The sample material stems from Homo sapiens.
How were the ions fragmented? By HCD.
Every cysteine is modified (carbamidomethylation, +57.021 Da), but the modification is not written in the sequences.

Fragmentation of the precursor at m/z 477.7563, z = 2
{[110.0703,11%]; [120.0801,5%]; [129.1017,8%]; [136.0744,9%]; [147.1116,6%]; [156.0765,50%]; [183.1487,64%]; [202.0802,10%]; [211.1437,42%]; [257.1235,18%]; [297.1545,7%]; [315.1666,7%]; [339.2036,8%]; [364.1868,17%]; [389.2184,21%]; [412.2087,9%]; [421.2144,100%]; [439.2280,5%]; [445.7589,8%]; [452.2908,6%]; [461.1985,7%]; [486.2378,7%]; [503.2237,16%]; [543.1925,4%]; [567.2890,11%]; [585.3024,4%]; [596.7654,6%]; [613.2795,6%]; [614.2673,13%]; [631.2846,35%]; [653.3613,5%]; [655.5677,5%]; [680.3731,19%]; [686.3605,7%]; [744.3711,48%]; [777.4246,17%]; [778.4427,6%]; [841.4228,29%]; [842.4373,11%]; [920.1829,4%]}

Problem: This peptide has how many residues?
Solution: The peptide is 8 residues long.

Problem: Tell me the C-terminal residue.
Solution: That is histidine (H).

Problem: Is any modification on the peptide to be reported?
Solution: Reportable modification: yes; oxidation on M5.

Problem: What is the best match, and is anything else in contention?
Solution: LPLQM[Oxidation]VTH
Assignment confidence: confident

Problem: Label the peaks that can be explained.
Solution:
| m/z | ion |
|---|---|
| 110.0703 | imm H |
| 156.0765 | y1+ |
| 183.1487 | a2+ |
| 211.1437 | b2+ |
| 257.1235 | y2+ |
| 339.2036 | internal-PLQ |
| 389.2184 | y7-CH4SO++ |
| 412.2087 | y7-H2O++ |
| 421.2144 | y7++ |
| 439.2280 | y4-CH4SO+ |
| 445.7589 | parent-CH4SO++ |
| 452.2908 | b4+ |
| 486.2378 | internal-PLQM[Oxidation] |
| 503.2237 | y4+ |
| 567.2890 | y5-CH4SO+ |
| 585.3024 | internal-PLQM[Oxidation]V |
| 613.2795 | y5-H2O+ |
| 631.2846 | y5+ |
| 680.3731 | b6-H2O+ |
| 744.3711 | y6+ |
| 777.4246 | y7-CH4SO+ |
| 841.4228 | y7+ |

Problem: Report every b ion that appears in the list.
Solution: b2 and b4.

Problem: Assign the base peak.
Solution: The ion observed at m/z 421.2144 is y7++. It represents the last 7 residues (PLQMVTH), charge 2+.